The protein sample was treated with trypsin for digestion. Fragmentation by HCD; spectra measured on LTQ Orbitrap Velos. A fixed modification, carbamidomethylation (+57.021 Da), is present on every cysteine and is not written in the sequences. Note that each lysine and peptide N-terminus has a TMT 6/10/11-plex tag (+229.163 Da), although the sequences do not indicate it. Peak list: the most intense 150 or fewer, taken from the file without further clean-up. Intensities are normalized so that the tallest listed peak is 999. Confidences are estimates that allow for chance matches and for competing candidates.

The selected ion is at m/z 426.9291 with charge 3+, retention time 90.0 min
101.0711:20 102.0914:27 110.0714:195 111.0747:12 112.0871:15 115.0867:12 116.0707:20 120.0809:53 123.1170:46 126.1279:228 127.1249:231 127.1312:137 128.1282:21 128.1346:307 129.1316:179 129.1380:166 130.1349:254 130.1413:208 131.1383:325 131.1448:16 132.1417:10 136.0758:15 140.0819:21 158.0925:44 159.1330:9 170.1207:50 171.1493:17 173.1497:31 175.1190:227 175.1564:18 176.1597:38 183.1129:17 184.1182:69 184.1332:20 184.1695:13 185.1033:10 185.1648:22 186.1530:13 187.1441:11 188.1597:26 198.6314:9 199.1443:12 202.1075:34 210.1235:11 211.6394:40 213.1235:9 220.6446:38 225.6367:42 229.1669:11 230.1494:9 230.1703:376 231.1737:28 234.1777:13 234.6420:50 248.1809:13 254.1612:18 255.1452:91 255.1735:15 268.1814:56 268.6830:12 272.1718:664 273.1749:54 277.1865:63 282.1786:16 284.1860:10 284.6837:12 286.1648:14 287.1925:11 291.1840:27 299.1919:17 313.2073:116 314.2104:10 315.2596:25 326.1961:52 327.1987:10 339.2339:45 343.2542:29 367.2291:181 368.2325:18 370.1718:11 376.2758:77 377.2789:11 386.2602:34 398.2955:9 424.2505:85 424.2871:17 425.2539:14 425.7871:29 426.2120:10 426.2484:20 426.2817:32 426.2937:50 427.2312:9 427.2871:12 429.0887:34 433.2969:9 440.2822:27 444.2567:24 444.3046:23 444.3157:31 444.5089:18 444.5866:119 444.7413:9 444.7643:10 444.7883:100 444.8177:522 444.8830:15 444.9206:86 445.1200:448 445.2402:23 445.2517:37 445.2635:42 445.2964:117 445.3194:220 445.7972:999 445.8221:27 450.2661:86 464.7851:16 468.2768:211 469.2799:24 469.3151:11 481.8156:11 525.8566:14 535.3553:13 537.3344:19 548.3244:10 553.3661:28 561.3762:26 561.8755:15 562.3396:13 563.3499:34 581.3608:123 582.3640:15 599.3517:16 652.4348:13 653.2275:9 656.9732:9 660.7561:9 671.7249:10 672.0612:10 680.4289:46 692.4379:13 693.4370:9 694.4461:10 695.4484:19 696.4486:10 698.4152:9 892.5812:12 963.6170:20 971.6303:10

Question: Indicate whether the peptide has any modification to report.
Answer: No reportable modification.

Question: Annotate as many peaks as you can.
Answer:
mz,ion
175.1190,y1 +R
272.1718,y2 +P
599.3517,y5 +VLD
698.4152,y6 +V
367.2291,b1 +H
184.1182,b1^2
468.2768,b2 +T
234.6420,b2^2
581.3608,b3 +L
291.1840,b3^2
680.4289,b4 +V
892.5812,b6 +VL
158.0925,y1-NH3
254.1612,y2-H2O
255.1452,y2-NH3
370.1718,y3-NH3
450.2661,b2-H2O
225.6367,b2-H2O^2
563.3499,b3-H2O
282.1786,b3-H2O^2
339.2339,a1
440.2822,a2
553.3661,a3
652.4348,a4
110.0714,imm H
112.0871,imm R-NH3
230.1703,whole tag
126.1279,tag reporter
127.1249,tag reporter
127.1312,tag reporter
128.1282,tag reporter
128.1346,tag reporter
129.1316,tag reporter
129.1380,tag reporter
130.1349,tag reporter
130.1413,tag reporter
131.1383,tag reporter
131.1448,tag reporter
111.0747,imm H+i
132.1417,tag reporter+i
231.1737,whole tag+i
273.1749,y2+i
368.2325,b1+i
469.2799,b2+i
582.3640,b3+i

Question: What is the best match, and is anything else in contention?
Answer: HTLVVLDPR, confident

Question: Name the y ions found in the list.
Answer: y1, y2, y5 and y6.